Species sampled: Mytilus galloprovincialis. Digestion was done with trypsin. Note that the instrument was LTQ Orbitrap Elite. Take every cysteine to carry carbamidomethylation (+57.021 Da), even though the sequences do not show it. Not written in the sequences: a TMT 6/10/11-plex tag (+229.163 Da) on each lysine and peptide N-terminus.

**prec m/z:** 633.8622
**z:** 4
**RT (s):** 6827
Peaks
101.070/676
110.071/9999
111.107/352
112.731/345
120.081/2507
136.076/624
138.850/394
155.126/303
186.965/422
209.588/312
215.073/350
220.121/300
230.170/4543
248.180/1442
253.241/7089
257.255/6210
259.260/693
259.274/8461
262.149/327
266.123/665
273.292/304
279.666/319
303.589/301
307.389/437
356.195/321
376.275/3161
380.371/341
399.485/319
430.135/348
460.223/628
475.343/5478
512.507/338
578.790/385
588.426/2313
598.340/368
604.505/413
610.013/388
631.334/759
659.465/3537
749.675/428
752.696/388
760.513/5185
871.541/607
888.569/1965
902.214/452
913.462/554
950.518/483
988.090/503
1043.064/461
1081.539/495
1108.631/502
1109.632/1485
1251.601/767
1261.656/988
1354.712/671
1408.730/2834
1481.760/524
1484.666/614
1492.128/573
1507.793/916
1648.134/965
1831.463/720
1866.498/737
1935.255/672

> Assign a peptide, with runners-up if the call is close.
DDTKEDVFVHQTAIVK (confidence 99%)

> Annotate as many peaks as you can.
{"y_1": 376.275, "y_2": 475.343, "y_3": 588.426, "y_4": 659.465, "y_5": 760.513, "y_6": 888.569, "b_2": 460.223, "b_7": 1261.656, "b_7(2+)": 631.334, "b_8": 1408.730, "b_9": 1507.793, "y_6-17": 871.541, "int(HQ)": 266.123, "Imm-Q": 101.070, "Imm-H": 110.071, "Imm-F": 120.081, "whole tag": 230.170}